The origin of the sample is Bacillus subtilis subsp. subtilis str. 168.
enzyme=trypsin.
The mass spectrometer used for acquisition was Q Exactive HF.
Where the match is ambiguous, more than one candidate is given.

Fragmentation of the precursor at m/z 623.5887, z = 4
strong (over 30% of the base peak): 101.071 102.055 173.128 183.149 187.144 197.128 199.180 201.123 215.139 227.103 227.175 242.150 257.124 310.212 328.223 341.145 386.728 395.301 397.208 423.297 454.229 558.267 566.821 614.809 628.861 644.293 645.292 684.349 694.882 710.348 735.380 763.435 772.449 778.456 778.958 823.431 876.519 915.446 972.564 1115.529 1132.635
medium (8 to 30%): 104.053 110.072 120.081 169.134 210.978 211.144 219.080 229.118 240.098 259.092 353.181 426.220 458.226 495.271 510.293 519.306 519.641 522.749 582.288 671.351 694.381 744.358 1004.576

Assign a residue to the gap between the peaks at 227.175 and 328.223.
The residue matching the gap of 101.048 is threonine (T), residue mass 101.048.

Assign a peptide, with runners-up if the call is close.
LLTLPENIQQLIAEGTLSMGHGR
Match confidence: 0.99
Other candidates: none

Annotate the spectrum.
199.180 a2 | 227.175 b2 | 558.267 y11++ | 341.145 internal-PEN | 310.212 b3-H2O | 614.809 y12++ | 101.071 immonium Q | 684.349 y19+++ | 423.297 b4-H2O | 1132.635 b10-H2O | 763.435 b7-H2O | 328.223 b3 | 183.149 internal-LP-CO | 197.128 internal-LT-H2O | 876.519 b8-H2O | 644.293 y6 | 187.144 internal-LT-CO | 257.124 internal-QQ | 227.103 internal-PE | 242.150 internal-IQ | 454.229 internal-LPEN | 201.123 internal-LS | 102.055 immonium E | 735.380 y14++ | 1115.529 y11 | 915.446 y9 | 710.348 internal-PENIQQ | 215.139 internal-LT | 173.128 internal-LS-CO | 426.220 y4 | 1004.576 b9-H2O | 211.144 internal-LP | 582.288 internal-PENIQ | 458.226 y9++ | 219.080 internal-SM | 522.749 y10++ | 671.351 y13++ | 110.072 immonium H | 104.053 immonium M

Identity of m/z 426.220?
Ion y4 is the peak at m/z 426.220: the last 4 residues (GHGR), charge 1+.

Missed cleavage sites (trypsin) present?
It has none.

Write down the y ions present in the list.
y4, y6, y9, y10, y11, y12, y13, y14 and y19.